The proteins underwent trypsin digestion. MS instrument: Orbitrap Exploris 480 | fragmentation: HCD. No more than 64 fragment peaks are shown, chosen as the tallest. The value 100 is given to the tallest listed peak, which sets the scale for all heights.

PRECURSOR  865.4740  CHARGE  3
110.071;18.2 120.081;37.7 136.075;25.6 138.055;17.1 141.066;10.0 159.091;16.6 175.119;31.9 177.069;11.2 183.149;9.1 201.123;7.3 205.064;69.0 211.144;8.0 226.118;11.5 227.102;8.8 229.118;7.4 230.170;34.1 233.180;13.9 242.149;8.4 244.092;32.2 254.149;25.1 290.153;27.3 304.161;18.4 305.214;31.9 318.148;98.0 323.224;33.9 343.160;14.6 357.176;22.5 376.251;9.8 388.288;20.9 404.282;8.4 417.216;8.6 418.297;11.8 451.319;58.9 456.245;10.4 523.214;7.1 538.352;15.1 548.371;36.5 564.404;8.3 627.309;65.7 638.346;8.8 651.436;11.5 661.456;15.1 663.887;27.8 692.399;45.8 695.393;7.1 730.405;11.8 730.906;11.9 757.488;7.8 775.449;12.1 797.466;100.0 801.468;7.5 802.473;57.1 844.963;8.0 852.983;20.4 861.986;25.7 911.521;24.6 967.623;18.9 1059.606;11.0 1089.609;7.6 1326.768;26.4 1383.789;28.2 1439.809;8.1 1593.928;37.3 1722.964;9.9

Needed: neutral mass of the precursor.
Multiplying (m/z − 1.00728) by 3 gives a neutral mass of 2593.400 Da.

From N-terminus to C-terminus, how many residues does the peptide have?
The peptide has 21 residues.

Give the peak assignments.
- 141.07: b2-CH4SO
- 175.12: y1
- 177.07: a2
- 183.15: int(PL-CO)
- 201.12: int(VE-CO)
- 205.06: b2
- 211.14: int(PL)
- 227.10: int(EP)
- 229.12: int(VE)
- 242.15: int(QL)
- 244.09: int(DQ)
- 254.15: b3-CH4SO
- 290.15: a3
- 304.16: y2
- 305.21: intact tag
- 318.15: b3
- 343.16: int(VDQ)
- 357.18: int(DQL)
- 417.22: b4
- 456.25: int(LVDQ)
- 627.31: y5
- 663.89: y9++
- 692.40: y10++
- 797.47: y12++
- 852.98: y13-H2O++
- 861.99: y13++
- 911.52: y14++
- 1059.61: y6
- 1089.61: y17++
- 1326.77: y9
- 1383.79: y10
- 1593.93: y12
- 1722.96: y13

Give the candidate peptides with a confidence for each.
M[Oxidation]GLVDQLVEPLGPGLK[TMTpro]PPEER
Estimated confidence: secure

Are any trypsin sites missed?
No, none.

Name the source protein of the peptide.
Trifunctional enzyme subunit alpha, mitochondrial (HADHA, P40939), residues 215 to 235.

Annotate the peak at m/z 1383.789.
It is y10 at m/z 1383.789: the last 10 residues (GPGLKPPEER), charge 1+.